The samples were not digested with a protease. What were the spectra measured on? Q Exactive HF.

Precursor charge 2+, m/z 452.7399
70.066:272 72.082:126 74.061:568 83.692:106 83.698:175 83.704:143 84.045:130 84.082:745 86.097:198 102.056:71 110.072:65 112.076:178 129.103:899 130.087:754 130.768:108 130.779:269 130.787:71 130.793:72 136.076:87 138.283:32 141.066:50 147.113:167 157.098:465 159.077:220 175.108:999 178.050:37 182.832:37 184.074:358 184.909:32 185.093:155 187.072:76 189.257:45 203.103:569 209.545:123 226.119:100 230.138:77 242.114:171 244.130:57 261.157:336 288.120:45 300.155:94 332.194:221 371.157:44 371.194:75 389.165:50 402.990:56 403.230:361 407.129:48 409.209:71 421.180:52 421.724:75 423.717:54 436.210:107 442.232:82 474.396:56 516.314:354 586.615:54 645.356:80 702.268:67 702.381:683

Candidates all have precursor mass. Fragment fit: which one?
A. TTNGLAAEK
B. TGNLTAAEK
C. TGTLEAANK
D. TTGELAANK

TTGELAANK, option D. Count the b and y ions that match: 3 for A, 2 for B, 6 for C and 9 for D.

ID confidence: very strong
Peak annotations: 74.06 -> a1; 84.05 -> E-H2O immonium; 84.08 -> K-NH3 immonium; 86.10 -> L/I immonium; 102.06 -> E immonium; 129.10 -> y1-H2O; 130.09 -> y1-NH3; 141.07 -> int TG-H2O; 147.11 -> y1; 159.08 -> int TG; 175.11 -> a2; 185.09 -> b2-H2O; 187.07 -> int GE; 203.10 -> b2; 242.11 -> b3-H2O; 244.13 -> y2-NH3; 261.16 -> y2; 288.12 -> int TGE; 300.16 -> int GEL; 332.19 -> y3; 371.16 -> b4-H2O; 371.19 -> int GELA; 389.17 -> b4; 403.23 -> y4; 516.31 -> y5; 645.36 -> y6; 702.38 -> y7